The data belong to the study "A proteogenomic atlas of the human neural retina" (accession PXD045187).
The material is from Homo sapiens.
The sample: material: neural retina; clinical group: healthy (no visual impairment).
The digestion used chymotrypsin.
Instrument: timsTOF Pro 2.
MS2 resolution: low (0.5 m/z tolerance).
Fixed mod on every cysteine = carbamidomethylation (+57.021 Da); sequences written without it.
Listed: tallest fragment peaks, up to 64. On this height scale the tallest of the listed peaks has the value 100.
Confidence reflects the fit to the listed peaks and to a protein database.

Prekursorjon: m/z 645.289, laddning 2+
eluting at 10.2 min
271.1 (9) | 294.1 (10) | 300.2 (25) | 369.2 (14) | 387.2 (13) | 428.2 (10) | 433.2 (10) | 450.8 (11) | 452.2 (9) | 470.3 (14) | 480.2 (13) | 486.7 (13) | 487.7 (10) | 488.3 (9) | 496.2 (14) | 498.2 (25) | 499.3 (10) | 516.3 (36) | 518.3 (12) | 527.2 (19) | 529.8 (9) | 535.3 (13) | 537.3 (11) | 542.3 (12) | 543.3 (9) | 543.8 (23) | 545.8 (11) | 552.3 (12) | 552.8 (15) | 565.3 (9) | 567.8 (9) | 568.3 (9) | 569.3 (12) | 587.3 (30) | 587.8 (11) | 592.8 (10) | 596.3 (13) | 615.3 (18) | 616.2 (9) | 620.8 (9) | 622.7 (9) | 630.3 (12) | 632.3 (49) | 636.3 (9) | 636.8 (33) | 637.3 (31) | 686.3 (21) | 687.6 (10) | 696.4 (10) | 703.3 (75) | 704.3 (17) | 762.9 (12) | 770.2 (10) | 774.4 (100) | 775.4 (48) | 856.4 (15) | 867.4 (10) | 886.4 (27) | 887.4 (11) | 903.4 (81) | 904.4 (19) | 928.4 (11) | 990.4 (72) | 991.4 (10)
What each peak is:
* 774.4 = y7
* 903.4 = y8
* 703.3 = y6
* 990.4 = y9
* 632.3 = y5
* 775.4 = y7 iso1
* 516.3 = b5
* 587.3 = b6
* 886.4 = y8-NH3
* 300.2 = b3
* 498.2 = b5-H2O
* 686.3 = y6-NH3
* 904.4 = y8 iso1
* 615.3 = y5-NH3
* 704.3 = y6 iso1
* 369.2 = b4-H2O
* 387.2 = b4
* 552.3 = y10²⁺
* 518.3 = y4
* 569.3 = b6-H2O
* 887.4 = y8-NH3 iso1
* 928.4 = b9
* 499.3 = b5-H2O iso1
* 991.4 = y9 iso1
* 488.3 = a5
* 452.2 = y8²⁺
* 636.3 = precursor-H2O²⁺
* 616.2 = y5-NH3 iso1
Best candidate: ADLSEAANRNND
P(correct): 0.99
Runners-up: none in contention
Formula: C49H80N18O23 | Monoisotopic mass: 1288.5644 Da | Share of listed intensity explained: 63% | Bond coverage: 8 of 11 | Protein's organism: Homo sapiens | Precursor neutral mass: 1288.563 Da | Residues whose order the peaks leave open: A1-D2, N10-D12